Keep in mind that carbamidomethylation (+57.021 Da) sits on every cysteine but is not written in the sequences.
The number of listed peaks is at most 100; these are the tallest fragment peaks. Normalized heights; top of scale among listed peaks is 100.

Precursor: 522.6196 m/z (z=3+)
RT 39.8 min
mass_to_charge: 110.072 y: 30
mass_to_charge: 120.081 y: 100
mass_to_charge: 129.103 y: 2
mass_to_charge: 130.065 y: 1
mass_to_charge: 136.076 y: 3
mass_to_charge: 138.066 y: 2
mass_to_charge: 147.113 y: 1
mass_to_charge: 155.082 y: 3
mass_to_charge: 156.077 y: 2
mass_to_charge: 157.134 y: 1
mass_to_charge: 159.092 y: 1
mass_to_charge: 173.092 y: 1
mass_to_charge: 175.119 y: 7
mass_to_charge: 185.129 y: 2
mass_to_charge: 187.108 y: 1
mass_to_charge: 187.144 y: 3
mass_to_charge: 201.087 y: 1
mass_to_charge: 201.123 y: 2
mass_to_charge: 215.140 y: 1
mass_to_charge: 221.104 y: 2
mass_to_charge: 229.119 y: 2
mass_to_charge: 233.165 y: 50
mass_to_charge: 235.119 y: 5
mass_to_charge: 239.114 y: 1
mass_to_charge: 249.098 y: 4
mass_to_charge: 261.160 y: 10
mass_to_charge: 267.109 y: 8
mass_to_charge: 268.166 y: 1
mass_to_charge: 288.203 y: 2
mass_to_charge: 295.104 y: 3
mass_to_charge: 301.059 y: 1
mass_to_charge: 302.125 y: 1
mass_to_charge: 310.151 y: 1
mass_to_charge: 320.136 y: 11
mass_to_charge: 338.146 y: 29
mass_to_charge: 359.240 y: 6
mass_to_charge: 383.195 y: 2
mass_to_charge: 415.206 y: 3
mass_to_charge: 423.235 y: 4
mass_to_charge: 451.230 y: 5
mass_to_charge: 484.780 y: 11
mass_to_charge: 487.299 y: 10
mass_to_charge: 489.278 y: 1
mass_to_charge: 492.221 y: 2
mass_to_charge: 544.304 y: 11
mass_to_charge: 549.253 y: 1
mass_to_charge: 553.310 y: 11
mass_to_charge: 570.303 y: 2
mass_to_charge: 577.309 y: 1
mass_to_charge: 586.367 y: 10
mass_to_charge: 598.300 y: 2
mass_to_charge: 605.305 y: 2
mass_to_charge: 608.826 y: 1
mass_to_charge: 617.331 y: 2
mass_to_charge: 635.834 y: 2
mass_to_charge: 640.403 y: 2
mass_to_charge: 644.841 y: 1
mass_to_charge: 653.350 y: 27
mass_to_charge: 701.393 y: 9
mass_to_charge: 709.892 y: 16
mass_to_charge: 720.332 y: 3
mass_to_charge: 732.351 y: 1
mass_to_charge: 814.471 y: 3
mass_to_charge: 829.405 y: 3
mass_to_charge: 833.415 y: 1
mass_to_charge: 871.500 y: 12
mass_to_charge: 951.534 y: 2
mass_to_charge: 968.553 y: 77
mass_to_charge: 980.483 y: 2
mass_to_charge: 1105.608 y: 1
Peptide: FLAEHPGIDVQALR (very strong)
Modified residues: none
Molecular formula: C71H112N20O20
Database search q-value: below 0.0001
Organism: Cupriavidus necator
Precursor neutral mass: 1564.837 Da
Explained peaks:
120.081 → imm. F
968.553 → y9
233.165 → a2
110.072 → imm. H
338.146 → int. AEH
653.350 → y12++
709.892 → y13++
871.500 → y8
484.780 → y9++
544.304 → y10-H2O++
320.136 → int. AEH-H2O
553.310 → y10++
261.160 → b2
586.367 → y5
487.299 → y4
701.393 → y6
267.109 → int. EH
175.119 → y1
359.240 → y3
451.230 → int. LAEH
235.119 → int. HP
249.098 → int. EH-H2O
155.082 → int. PG
814.471 → y7
383.195 → int. PGID
980.483 → b9
229.119 → int. ID
951.534 → y9-NH3
201.123 → int. ID-CO
598.300 → b5
570.303 → a5
288.203 → y2
185.129 → int. LA
268.166 → int. PGI
201.087 → int. AE
173.092 → int. AE-CO
1105.608 → y10
644.841 → y12-NH3++
157.134 → int. LA-CO
239.114 → int. EH-CO
608.826 → y11-H2O++

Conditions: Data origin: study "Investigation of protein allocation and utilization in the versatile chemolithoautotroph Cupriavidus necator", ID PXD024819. Organism: Cupriavidus necator H16. Conditions of this sample: strain: H16 (DSM 428); genome: GCA_000009285.2; material: whole cells; setting: chemostat steady state; medium: minimal medium, ammonium limitation (fructose carbon source); dilution rate: 0.25 per hour. Enzyme used for proteolysis: trypsin. Recorded with HCD fragmentation (instrument: Q Exactive HF).